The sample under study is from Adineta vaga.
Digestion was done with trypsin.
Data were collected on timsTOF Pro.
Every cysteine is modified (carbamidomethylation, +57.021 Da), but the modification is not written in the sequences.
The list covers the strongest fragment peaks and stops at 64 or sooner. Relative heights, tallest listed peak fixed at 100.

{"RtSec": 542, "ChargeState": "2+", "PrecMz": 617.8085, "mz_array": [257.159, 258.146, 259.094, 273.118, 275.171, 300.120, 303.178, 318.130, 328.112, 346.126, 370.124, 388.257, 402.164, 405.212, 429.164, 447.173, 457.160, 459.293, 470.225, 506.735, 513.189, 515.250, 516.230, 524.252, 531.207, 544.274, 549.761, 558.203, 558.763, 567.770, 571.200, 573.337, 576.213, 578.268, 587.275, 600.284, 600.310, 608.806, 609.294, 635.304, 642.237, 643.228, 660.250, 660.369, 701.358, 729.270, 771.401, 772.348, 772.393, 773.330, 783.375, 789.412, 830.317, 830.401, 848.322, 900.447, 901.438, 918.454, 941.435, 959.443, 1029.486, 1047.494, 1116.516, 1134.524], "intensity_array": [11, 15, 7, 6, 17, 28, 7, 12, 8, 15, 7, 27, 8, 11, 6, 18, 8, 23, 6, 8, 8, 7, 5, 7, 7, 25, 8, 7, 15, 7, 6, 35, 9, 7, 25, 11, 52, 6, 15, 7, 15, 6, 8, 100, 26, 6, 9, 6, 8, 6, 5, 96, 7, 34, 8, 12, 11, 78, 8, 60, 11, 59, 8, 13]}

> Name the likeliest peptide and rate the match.
FKEETPAEQR (99%)

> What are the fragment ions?
303.178 -> y2+, 405.212 -> b3+, 544.274 -> y9++, 600.310 -> y5+, 608.806 -> prec-H2O++, 609.294 -> prec-NH3++, 635.304 -> b5+, 701.358 -> y6+, 830.401 -> y7+, 941.435 -> y8-H2O+, 959.443 -> y8+
Likely co-fragmented peptide: TSEEESNALQK [z=2] - 275.171 -> y2+, 318.130 -> b3+, 388.257 -> y3+, 447.173 -> b4+, 459.293 -> y4+, 573.337 -> y5+, 576.213 -> b5+, 660.369 -> y6+, 789.412 -> y7+, 848.322 -> b8+, 918.454 -> y8+, 1047.494 -> y9+, 1134.524 -> y10+